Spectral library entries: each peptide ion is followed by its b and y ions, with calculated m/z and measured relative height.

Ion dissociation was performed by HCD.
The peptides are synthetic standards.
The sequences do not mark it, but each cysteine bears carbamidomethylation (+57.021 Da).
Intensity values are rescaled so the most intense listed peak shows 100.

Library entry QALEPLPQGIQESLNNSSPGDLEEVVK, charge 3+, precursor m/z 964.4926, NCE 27
985.5201   100% [y9]
652.3665   55% [b6]
1072.5521   48% [y10]
442.2296   45% [b4]
1159.5841   34% [y11]
493.2637   31% [y9^2]
1120.5557   28% [y21^2]
1047.5834   24% [b10]
313.1870   21% [b3]
877.4778   21% [b8]
1273.6271   21% [y12]
147.1128   17% [y1]
1225.6241   17% [y23^2]
1387.6699   17% [y13]
246.1812   14% [y2]
716.4189   14% [y6]
200.1030   10% [b2]
345.2496   7% [y3]
474.2922   7% [y4]
536.7797   7% [y10^2]
603.3348   7% [y5]
694.3386   7% [y13^2]
1587.7860   7% [y15]
922.9473   3% [y17^2]
1382.2059   3% [y26^2]

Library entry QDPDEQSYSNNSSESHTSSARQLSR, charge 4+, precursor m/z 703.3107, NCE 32
723.3582   100% [y13^2]
766.8742   93% [y14^2]
924.4332   91% [y17^2]
823.8957   62% [y15^2]
880.9172   53% [y16^2]
856.3833   49% [y23^3]
615.3209   46% [y11^2]
679.8422   42% [y12^2]
1005.9648   36% [y18^2]
244.0928   35% [b2]
1049.4808   30% [y19^2]
616.6245   24% [y17^3]
571.8049   19% [y10^2]
503.2754   16% [y9^2]
699.9897   14% [y19^3]
511.5852   10% [y14^3]
585.2151   10% [b5]
800.3057   10% [b7]
549.5995   9% [y15^3]
670.9790   9% [y18^3]
175.1190   8% [y1]
482.5746   8% [y13^3]
1113.5101   8% [y20^2]
1178.0314   7% [y21^2]
341.1456   6% [b3]
410.5497   6% [y11^3]
587.6138   6% [y16^3]
1235.5449   6% [y22^2]
452.7516   5% [y8^2]
713.2737   5% [b6]
381.5390   4% [y10^3]
850.3639   3% [b23^3]

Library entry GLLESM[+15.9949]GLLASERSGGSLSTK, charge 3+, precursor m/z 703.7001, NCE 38
171.1128   100% [b2]
147.1128   84% [y1]
1179.5964   78% [y12]
248.1605   74% [y2]
335.1925   62% [y3]
646.8439   59% [y13^2]
1108.5593   57% [y11]
1292.6804   53% [y13]
817.4124   47% [b8]
284.1969   46% [b3]
731.8966   42% [y15^2]
590.3018   36% [y12^2]
1462.7860   31% [y15]
554.7833   20% [y11^2]
649.3515   18% [y7]
848.9304   18% [y17^2]
736.3835   16% [y8]
805.4143   13% [y16^2]
1021.5273   13% [y10]
892.4847   12% [y9]
446.7460   11% [y9^2]
930.4965   11% [b9]
448.2766   10% [y4]
687.3583   9% [b13^2]

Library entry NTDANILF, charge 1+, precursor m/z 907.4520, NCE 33
629.2889   100% [b6]
216.0979   94% [b2]
516.2049   94% [b5]
402.1619   90% [b4]
331.1248   49% [b3]
279.1703   15% [y2]
742.3730   8% [b7]

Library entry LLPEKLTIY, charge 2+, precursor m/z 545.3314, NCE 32
432.2473   100% [y7^2]
863.4873   49% [y7]
182.0812   42% [y1]
227.1754   22% [b2]
637.3920   12% [y5]
766.4345   11% [y6]
295.1652   6% [y2]
319.1996   4% [y5^2]
795.4974   4% [b7]
581.3657   2% [b5]
694.4498   1% [b6]
976.5714   1% [y8]

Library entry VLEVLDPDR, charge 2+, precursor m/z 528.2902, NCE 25
843.4207   100% [y7]
213.1598   59% [b2]
615.3097   55% [y5]
714.3781   46% [y6]
387.1987   43% [y3]
342.2024   40% [b3]
502.2256   32% [y4]
441.2708   15% [b4]
478.7560   8% [y8^2]
956.5048   8% [y8]
422.2140   6% [y7^2]
554.3548   5% [b5]
175.1190   4% [y1]
308.1585   3% [y5^2]
669.3818   2% [b6]

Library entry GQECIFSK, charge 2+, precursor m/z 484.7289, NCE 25
783.3705   100% [y6]
186.0873   43% [b2]
654.3279   31% [y5]
381.2133   26% [y3]
234.1448   19% [y2]
494.2973   11% [y4]
147.1128   6% [y1]
315.1299   6% [b3]
456.2182   4% [y7^2]
475.1606   2% [b4]
588.2446   2% [b5]
327.6676   1% [y5^2]
735.3130   1% [b6]

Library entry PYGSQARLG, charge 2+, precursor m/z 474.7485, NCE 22
688.3737   100% [y7]
851.4370   43% [y8]
261.1234   31% [b2]
631.3522   10% [y6]
416.2616   7% [y4]
380.6905   6% [b7^2]
426.2221   6% [y8^2]
437.2325   6% [b8^2]
544.3202   6% [y5]
318.1448   5% [b3]
345.2245   3% [y3]
405.1768   3% [b4]

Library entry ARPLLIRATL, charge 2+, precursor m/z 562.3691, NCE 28
896.5928   100% [y8]
228.1455   88% [b2]
448.8000   31% [y8^2]
410.7794   15% [b7^2]
496.8218   12% [b9^2]
233.1496   9% [y2]
686.4559   8% [y6]
132.1019   6% [y1]
551.3664   6% [b5]
573.3719   6% [y5]
664.4504   6% [b6]
446.2980   5% [b8^2]
438.2823   3% [b4]
460.2878   3% [y4]
526.8506   3% [y9^2]

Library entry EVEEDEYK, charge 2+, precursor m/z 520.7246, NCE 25
812.3309   100% [y6]
683.2883   74% [y5]
554.2457   57% [y4]
310.1761   39% [y2]
147.1128   35% [y1]
229.1183   22% [b2]
406.6691   17% [y6^2]
439.2187   9% [y3]

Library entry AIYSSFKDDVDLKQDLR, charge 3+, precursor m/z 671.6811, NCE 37
288.2030   100% [y2]
531.2885   28% [y4]
772.4676   21% [y6]
1216.6168   21% [y10]
185.1284   20% [b2]
659.3835   18% [y5]
887.4945   18% [y7]
175.1190   15% [y1]
986.5629   11% [y8]
1101.5898   11% [y9]
672.8595   10% [y11^2]
403.2299   9% [y3]
833.4258   8% [y14^2]
330.1954   7% [y5^2]
386.7374   7% [y6^2]
1344.7118   6% [y11]
746.3937   5% [y12^2]
914.9574   5% [y15^2]
789.9097   4% [y13^2]
348.1918   3% [b3]
608.8120   3% [y10^2]
1027.4731   2% [b9]
444.2509   1% [y7^2]
493.7851   1% [y8^2]
551.2986   1% [y9^2]
1241.5685   1% [b11]
1491.7802   1% [y12]

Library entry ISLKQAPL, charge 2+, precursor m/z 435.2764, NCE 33
229.1547   100% [y2]
641.3981   36% [b6]
201.1234   23% [b2]
756.4614   23% [y7]
556.3453   14% [y5]
669.4294   12% [y6]
300.1918   9% [y3]
570.3610   9% [b5]
428.2504   4% [y4]
738.4509   3% [b7]

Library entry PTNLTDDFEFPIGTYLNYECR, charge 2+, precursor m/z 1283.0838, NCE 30
1385.6519   100% [y11]
313.1506   41% [b3]
1175.5150   41% [y9]
1532.7202   29% [y12]
426.2347   23% [b4]
741.2985   21% [y5]
1017.4459   19% [y7]
642.3093   18% [b6]
757.3363   18% [b7]
335.1496   16% [y2]
854.3825   14% [y6]
1033.4473   13% [b9]
627.2555   12% [y4]
464.1922   9% [y3]
1118.4935   9% [y8]
1180.5157   9% [b10]
1661.7628   9% [y13]
527.2824   8% [b5]
904.4047   7% [b8]
1288.5990   6% [y10]
175.1190   5% [y1]
199.1077   5% [b2]
1808.8312   5% [y14]
693.3295   3% [y11^2]
1923.8582   3% [y15]